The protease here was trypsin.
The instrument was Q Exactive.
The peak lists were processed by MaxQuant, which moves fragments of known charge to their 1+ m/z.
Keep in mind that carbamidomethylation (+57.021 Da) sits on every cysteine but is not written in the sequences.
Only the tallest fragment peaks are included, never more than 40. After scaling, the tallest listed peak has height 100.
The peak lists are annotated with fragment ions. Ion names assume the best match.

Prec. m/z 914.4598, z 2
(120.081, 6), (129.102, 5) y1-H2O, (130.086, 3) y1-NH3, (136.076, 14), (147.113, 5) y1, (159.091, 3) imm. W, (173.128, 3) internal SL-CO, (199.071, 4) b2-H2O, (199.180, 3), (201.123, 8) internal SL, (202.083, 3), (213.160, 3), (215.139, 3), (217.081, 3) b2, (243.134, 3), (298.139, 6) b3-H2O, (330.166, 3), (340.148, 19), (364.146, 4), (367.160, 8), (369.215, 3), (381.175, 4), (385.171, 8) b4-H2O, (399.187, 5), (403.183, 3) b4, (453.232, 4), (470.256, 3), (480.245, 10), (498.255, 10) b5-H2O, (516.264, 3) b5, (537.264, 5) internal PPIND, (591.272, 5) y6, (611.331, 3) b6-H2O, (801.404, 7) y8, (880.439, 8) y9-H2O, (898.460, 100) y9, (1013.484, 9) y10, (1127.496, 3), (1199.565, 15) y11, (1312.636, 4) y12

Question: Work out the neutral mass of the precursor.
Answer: That works out to 1826.905 Da: (m/z − 1.00728) × 2.

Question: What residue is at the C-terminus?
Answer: Lysine, K.

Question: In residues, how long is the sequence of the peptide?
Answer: Residues: 17.

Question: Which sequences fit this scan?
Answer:
* ESVSLIWDPPINDGGTK, probability 99%

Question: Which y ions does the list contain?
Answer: y1, y6, y8, y9, y10, y11 and y12.

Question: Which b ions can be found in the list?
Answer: b2, b4 and b5.

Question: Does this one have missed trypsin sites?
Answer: The peptide contains none.